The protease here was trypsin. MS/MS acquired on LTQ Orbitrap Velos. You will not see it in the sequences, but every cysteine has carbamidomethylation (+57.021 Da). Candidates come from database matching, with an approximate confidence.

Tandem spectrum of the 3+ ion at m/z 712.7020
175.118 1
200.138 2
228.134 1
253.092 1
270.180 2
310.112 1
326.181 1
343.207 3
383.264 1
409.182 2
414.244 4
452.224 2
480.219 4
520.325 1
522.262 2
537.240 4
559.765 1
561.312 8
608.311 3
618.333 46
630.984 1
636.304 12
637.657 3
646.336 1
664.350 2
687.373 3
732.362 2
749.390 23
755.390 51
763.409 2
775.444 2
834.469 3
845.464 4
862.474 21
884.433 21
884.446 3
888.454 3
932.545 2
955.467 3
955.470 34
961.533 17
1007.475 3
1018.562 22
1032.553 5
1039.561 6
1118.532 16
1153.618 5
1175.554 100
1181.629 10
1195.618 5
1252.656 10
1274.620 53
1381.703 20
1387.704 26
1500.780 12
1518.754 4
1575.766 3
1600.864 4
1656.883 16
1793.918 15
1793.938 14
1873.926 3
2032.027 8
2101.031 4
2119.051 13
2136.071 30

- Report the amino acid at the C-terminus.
  That is arginine (R).

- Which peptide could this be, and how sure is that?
  NLDHGVLLVGYAEHGFAPAR
How sure: confident
Runners-up: nothing close

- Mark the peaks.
    175.118 y(1)
  343.207 y(3)
  414.244 y(4)
  561.312 y(5)
  618.333 y(6)
  755.390 y(7)
  884.433 y(8)
  955.470 y(9)
  1118.532 y(10)
  559.765 y(10)(2+)
  1175.554 y(11)
  1274.620 y(12)
  1387.704 y(13)
  1500.780 y(14)
  1656.883 y(16)
  1793.938 y(17)
  228.134 b(2)
  480.219 b(4)
  537.240 b(5)
  636.304 b(6)
  749.390 b(7)
  862.474 b(8)
  961.533 b(9)
  1018.562 b(10)
  1181.629 b(11)
  1252.656 b(12)
  1381.703 b(13)
  1518.754 b(14)
  326.181 y(3)-17
  732.362 b(7)-17
  1873.926 b(18)-17
  200.138 a(2)
  452.224 a(4)
  608.311 a(6)
  253.092 int(DH)
  270.180 int(GVL)
  310.112 int(DHG)
  383.264 int(GVLL)
  409.182 int(DHGV)